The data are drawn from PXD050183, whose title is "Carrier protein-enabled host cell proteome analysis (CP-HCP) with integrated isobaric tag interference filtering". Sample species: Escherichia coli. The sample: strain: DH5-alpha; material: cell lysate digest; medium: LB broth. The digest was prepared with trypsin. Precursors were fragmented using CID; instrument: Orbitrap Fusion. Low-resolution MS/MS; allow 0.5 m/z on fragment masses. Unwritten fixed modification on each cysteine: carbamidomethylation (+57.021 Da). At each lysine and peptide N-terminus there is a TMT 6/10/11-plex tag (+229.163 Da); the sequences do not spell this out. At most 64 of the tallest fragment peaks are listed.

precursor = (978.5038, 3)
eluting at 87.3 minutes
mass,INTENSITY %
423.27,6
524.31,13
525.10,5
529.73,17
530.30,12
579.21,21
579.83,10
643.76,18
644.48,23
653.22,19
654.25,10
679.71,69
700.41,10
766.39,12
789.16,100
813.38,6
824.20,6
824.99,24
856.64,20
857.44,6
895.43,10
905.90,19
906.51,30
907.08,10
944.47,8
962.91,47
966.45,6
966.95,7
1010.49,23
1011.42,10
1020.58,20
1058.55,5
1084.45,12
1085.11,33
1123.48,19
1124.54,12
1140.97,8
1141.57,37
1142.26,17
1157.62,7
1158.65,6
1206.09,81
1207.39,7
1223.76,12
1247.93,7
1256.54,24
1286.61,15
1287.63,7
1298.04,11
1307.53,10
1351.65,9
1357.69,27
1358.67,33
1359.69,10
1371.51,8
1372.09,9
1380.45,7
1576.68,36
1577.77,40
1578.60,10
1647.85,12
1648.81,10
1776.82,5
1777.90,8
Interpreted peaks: 423.27 (y3) | 524.31 (y4) | 653.22 (y5) | 766.39 (y6) | 895.43 (y7) | 1010.49 (y8) | 1123.48 (y9) | 1351.65 (y11) | 1576.68 (y13) | 789.16 (y13^2) | 1647.85 (y14) | 824.20 (y14^2) | 1776.82 (y15) | 700.41 (b4) | 813.38 (b5) | 944.47 (b6) | 1058.55 (b7) | 529.73 (b7^2) | 1157.62 (b8) | 579.21 (b8^2) | 1286.61 (b9) | 643.76 (b9^2) | 1357.69 (b10) | 679.71 (b10^2) | 856.64 (b13^2) | 905.90 (b14^2) | 962.91 (b15^2) | 1084.45 (b17^2) | 1141.57 (b18^2) | 1206.09 (b19^2) | 1256.54 (b20^2) | 1380.45 (b22^2) | 1298.04 (b21-NH3^2 or b21-H2O^2) | 654.25 (y5 isotope) | 1011.42 (y8 isotope) | 1124.54 (y9 isotope) | 1158.65 (b8 isotope) | 1287.63 (b9 isotope) | 1577.77 (y13 isotope) | 1648.81 (y14 isotope)
Top hit: AHYVLMNVEAPQEVIDELETTFR (secure)
Modified residues: only the fixed ones
Calculated monoisotopic mass: 2932.4843 Da
Precursor error: +1.8 ppm
Share of listed intensity explained: 72%
Backbone bonds with an ion: 17 of 22
Protein match: Small ribosomal subunit protein bS6 (rpsF, P0A4D1)
Neutral mass: 2932.490 Da
Stretches of unproven order: A1-V4, P11-Q12, T21-F22